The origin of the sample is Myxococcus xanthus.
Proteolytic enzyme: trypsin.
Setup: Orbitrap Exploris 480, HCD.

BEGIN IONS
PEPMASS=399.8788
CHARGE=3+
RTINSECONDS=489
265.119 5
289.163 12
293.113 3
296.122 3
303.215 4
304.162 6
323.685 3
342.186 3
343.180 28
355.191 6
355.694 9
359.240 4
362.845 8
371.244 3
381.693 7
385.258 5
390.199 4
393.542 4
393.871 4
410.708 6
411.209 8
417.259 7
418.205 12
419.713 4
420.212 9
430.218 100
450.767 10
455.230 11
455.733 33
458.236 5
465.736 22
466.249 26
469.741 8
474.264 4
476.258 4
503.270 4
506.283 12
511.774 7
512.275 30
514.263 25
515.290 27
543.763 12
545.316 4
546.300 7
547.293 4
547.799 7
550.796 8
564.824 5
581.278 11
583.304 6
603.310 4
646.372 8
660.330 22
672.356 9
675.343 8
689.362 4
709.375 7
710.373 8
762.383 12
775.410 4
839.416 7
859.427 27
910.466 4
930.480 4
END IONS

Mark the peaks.
y8 2+ at 430.218, y10 3+ at 343.180, y8 at 859.427, y10 2+ at 514.263, y9 2+ at 465.736, y3 at 289.163, y4 at 418.205, y7 at 762.383, y6 at 675.343, y5 at 546.300, y7 2+ at 381.693, precursor-H2O 3+ at 393.871

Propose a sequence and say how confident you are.
AVPAPSEKEGGR
Certainty: 99%
Could also be: none in contention
Apparently also in the isolation window: HGEDLAR (2+), giving y3 at 359.240, y4 at 474.264, y5 at 603.310, y6 at 660.330